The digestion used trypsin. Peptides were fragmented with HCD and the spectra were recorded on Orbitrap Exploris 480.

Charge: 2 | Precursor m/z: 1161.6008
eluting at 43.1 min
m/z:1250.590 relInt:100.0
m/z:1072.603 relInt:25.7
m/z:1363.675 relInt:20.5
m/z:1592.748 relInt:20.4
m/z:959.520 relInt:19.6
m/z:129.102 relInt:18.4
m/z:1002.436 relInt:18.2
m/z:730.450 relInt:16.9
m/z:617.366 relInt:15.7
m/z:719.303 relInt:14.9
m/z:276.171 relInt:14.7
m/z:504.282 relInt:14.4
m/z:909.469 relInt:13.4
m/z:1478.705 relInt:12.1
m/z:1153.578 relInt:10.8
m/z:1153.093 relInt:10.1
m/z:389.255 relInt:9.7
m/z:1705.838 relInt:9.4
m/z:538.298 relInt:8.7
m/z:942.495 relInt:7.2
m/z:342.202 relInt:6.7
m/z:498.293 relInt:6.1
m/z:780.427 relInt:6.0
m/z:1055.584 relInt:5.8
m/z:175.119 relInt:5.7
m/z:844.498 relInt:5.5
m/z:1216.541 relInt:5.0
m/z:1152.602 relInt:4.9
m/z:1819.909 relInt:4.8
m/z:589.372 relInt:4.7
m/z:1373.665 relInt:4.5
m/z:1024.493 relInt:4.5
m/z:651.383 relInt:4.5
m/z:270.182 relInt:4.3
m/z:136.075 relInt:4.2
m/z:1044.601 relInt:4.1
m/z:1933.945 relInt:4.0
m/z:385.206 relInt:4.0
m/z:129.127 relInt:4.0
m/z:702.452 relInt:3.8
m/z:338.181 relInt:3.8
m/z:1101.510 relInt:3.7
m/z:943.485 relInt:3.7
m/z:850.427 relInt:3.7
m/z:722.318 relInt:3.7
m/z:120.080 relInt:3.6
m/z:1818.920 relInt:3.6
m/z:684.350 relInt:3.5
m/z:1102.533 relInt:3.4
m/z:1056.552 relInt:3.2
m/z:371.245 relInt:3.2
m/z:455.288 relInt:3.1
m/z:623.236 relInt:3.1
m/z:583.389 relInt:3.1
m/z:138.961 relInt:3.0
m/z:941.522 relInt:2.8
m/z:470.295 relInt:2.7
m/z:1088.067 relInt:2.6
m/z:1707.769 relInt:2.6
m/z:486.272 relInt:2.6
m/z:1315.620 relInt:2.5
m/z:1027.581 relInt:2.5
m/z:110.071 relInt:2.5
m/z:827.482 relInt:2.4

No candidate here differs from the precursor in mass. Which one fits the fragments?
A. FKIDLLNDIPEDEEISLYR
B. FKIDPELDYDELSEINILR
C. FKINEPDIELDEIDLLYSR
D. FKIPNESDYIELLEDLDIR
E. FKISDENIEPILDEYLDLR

Answer A: FKIDLLNDIPEDEEISLYR. Matched b and y ions: 23 for A, 9 for B, 8 for C, 5 for D and 5 for E.

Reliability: confident
Interpreted peaks: Imm-F = 120.080; Imm-Y = 136.075; y1 = 175.119; b2 = 276.171; y2 = 338.181; internal-IDL = 342.202; b3-18 = 371.245; b3 = 389.255; internal-IDLL = 455.288; internal-KIDL = 470.295; b4-18 = 486.272; b4 = 504.282; y4 = 538.298; a5 = 589.372; b5 = 617.366; y5 = 651.383; a6 = 702.452; b6 = 730.450; y6 = 780.427; b7 = 844.498; y7 = 909.469; b8-17 = 942.495; b8 = 959.520; y8 = 1024.493; b9-17 = 1055.584; b9 = 1072.603; y18(2+) = 1088.067; precursor-18(2+) = 1152.602; precursor-17(2+) = 1153.093; y10 = 1250.590; y11 = 1363.675; y12 = 1478.705; y13 = 1592.748; y14 = 1705.838; y15 = 1818.920; y15 isotope = 1819.909; y16 = 1933.945